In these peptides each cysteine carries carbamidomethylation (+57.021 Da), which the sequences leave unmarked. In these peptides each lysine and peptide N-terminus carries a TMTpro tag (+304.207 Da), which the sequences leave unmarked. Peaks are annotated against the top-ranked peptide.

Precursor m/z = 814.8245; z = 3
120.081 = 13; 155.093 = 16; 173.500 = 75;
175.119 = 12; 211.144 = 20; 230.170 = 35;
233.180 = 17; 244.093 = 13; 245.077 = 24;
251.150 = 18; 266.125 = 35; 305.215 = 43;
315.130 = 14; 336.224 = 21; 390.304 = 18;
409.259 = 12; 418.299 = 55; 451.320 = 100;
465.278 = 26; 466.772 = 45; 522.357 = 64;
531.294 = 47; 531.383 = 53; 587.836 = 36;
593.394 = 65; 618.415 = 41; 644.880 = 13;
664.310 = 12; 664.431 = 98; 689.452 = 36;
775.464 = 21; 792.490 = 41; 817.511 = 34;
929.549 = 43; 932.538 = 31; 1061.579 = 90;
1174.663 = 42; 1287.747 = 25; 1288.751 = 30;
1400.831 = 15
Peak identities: 451.320 y1; 522.357 y2; 593.394 y3; 664.431 y4; 792.490 y5; 929.549 y6; 465.278 y6²⁺; 418.299 b1; 531.383 b2; 618.415 b3; 689.452 b4; 817.511 b5; 932.538 b6; 1061.579 b7; 1174.663 b8; 1287.747 b9; 1400.831 b10; 775.464 y5-NH3; 390.304 a1; 244.093 int(QD); 245.077 int(DE); 251.150 int(LH); 266.125 int(HQ); 315.130 int(AQD); 305.215 whole tag; 1288.751 b9 iso1
Call: LLSAQDEILLLHQAAAK
Certainty: 99%
Mods: only the fixed ones
Theoretical neutral mass: 2441.4503 Da
Backbone bonds with an ion: 16 of 16
Protein match: Sarcolemmal membrane-associated protein (Slmap, P0C219)
Residues: 605-621
Protein's organism: Rattus norvegicus
Precursor neutral mass: 2441.452 Da

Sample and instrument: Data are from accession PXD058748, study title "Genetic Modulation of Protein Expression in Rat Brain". The material is from Rattus norvegicus. Experimental condition: material: whole brain. Digestion enzyme: trypsin. Mass spectrometer Orbitrap Fusion, fragmentation HCD.